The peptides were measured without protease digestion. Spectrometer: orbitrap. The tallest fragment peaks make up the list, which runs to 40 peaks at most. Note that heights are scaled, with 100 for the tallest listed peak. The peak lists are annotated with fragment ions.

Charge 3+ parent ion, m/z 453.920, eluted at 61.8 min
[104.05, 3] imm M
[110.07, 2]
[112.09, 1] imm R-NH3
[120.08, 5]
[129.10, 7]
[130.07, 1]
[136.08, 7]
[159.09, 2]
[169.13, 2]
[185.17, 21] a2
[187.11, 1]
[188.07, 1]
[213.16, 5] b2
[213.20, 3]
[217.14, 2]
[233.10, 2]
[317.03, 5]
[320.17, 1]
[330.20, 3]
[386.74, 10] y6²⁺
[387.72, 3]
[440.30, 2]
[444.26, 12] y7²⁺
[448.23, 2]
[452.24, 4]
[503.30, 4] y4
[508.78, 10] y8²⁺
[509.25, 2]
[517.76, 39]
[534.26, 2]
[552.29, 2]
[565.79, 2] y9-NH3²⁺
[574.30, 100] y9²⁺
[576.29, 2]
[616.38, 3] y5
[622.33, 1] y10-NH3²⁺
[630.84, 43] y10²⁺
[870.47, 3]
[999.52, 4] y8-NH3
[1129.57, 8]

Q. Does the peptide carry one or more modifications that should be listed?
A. No, there is none to report.

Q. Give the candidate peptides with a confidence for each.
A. VLMEDRLTNRL (99%)